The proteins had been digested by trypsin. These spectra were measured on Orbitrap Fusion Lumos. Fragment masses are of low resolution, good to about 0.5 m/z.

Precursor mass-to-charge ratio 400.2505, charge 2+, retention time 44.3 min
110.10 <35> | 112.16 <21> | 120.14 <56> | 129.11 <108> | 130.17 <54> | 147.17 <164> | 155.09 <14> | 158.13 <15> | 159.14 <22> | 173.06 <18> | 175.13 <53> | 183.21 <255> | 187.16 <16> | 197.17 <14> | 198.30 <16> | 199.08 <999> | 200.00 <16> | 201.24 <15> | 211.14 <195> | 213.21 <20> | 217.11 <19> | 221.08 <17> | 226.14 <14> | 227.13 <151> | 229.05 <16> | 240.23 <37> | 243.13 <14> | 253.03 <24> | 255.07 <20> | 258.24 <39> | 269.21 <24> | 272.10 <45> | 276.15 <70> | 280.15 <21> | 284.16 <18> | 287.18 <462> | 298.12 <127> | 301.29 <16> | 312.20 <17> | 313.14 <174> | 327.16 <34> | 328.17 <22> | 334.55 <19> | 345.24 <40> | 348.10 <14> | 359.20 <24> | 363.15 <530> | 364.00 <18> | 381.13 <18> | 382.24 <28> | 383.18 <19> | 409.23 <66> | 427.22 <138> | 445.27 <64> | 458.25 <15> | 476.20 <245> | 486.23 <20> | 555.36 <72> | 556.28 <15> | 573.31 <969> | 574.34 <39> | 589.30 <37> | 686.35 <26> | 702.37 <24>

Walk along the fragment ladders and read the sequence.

Converting the precursor at m/z 400.2505 (2+) to neutral mass gives 798.486 Da.

y series, C-terminal end first, starting from the mass of water plus a proton (19.018):
y1 147.17: +128.15 = K/Q
y2 276.15: +128.98 = E
y3 363.15: +87.00 = S
y4 476.20: +113.05 = L/I
y5 573.31: +97.11 = P
y6 686.35: +113.04 = L/I
MH+ exceeds the last y ion by 113.14, corresponding to L/I

Calculated mass 798.485 Da; matched peptide LIPLSEK. These steps cannot tell L from I or K from Q.

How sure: almost certain, 99%
Fragment ions: y1 at 147.17, y2 at 276.15, y3 at 363.15, y4 at 476.20, y5 at 573.31, y5^2+ at 287.18, y6 at 686.35, b2 at 227.13, y1-H2O at 129.11, y3-H2O at 345.24, y5-H2O at 555.36, a2 at 199.08, y3 13C at 364.00, y5 13C at 574.34